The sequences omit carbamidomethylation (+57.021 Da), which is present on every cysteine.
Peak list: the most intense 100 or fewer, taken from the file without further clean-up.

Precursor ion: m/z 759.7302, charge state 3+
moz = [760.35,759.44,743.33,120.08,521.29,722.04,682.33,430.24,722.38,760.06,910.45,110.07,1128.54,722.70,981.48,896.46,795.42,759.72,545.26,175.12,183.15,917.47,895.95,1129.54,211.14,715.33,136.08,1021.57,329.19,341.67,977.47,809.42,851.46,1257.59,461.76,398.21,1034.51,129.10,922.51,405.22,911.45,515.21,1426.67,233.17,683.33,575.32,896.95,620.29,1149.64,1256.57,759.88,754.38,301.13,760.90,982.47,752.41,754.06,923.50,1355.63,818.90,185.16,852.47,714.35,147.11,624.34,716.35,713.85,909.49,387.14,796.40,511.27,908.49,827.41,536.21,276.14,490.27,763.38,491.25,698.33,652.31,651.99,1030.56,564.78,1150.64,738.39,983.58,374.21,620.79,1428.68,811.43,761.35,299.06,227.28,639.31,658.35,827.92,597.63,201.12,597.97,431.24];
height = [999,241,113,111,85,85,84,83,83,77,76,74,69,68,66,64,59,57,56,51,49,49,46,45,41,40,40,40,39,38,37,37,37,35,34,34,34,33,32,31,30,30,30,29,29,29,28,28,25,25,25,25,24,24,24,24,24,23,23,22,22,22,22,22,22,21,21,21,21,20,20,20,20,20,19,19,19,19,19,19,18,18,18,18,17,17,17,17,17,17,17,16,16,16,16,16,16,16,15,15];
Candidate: IPIYHQVAVQFADLHDTPGR [99%]
Calculated mass: 2276.1702 Da; Protein match: Acetyl-CoA carboxylase 1 (ACACA, Q13085); Protein positions: 2176-2195; Residues the ladder does not order: I1-P2, P18-G19
Peak labels:
* 175.12 = y1
* 329.19 = y3
* 430.24 = y4
* 545.26 = y5
* 682.33 = y6
* 341.67 = y6^2+
* 795.42 = y7
* 398.21 = y7^2+
* 910.45 = y8
* 981.48 = y9
* 491.25 = y9^2+
* 1128.54 = y10
* 564.78 = y10^2+
* 713.85 = y13^2+
* 763.38 = y14^2+
* 827.41 = y15^2+
* 895.95 = y16^2+
* 977.47 = y17^2+
* 651.99 = y17^3+
* 211.14 = b2
* 624.34 = b5
* 752.41 = b6
* 851.46 = b7
* 922.51 = b8
* 461.76 = b8^2+
* 1021.57 = b9
* 1149.64 = b10
* 575.32 = b10^2+
* 620.29 = y11-NH3^2+
* 754.38 = y14-H2O^2+
* 818.90 = y15-NH3^2+
* 183.15 = a2
* 754.06 = parent-NH3^3+
* 276.14 = internal-QF
* 301.13 = internal-YH
* 374.21 = internal-PIY
* 738.39 = internal-PIYHQV
* 110.07 = immonium H
* 120.08 = immonium F
* 136.08 = immonium Y
* 620.79 = y11-NH3^2+ isotope
* 683.33 = y6 isotope
* 852.47 = b7 isotope
* 896.46 = y16^2+ isotope
* 896.95 = y16^2+ 2nd isotope
* 911.45 = y8 isotope
* 923.50 = b8 isotope
* 1129.54 = y10 isotope
* 1150.64 = b10 isotope

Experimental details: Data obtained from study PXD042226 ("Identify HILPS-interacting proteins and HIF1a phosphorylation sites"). The sample comes from Homo sapiens. Sample details: material: RNA pull-down eluate; treatment: bait: biotinylated sense HILPS RNA. Proteolysis: trypsin. These are HCD spectra acquired on Q Exactive.